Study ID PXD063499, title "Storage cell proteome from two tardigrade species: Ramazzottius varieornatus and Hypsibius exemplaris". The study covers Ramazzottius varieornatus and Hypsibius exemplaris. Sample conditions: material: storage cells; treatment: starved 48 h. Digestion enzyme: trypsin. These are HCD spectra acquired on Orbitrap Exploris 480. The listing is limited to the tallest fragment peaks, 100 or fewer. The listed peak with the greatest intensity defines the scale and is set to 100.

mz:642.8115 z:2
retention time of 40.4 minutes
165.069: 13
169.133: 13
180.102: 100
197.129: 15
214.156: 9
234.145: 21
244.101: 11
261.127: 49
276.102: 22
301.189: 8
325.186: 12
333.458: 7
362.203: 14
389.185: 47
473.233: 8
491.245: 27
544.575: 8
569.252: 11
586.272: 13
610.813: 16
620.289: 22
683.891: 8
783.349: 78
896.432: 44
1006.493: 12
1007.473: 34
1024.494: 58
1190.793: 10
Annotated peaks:
* 234.145 = y2 +SK
* 362.203 = y3 +Q
* 491.245 = y4 +E
* 620.289 = y5 +E
* 783.349 = y6 +Y
* 896.432 = y7 +I
* 1024.494 = y8 +Q
* 586.272 = y9++ +M(+15.99)
* 261.127 = b2 +IM(+15.99)
* 389.185 = b3 +Q
* 473.233 = y4-H2O
* 1006.493 = y8-H2O
* 1007.473 = y8-NH3
* 197.129 = b2-CH4SO
* 325.186 = b3-CH4SO
* 610.813 = p-CH4SO++
* 276.102 = internal M(+15.99)Q
Best hit: IM(+15.99)QIYEEQSK (99%)
PTMs: oxidation on M2
Chemical formula: C55H89N13O20S
Precursor error: +1.3 ppm
Cleavages seen: 8 of 9
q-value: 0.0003
Protein: K Homology domain-containing protein (RvY_11033-1, A0A1D1VJ67)
Protein positions: 207-216
Species: Ramazzottius varieornatus
Precursor neutral mass: 1283.608 Da
Stretches of unproven order: S9-K10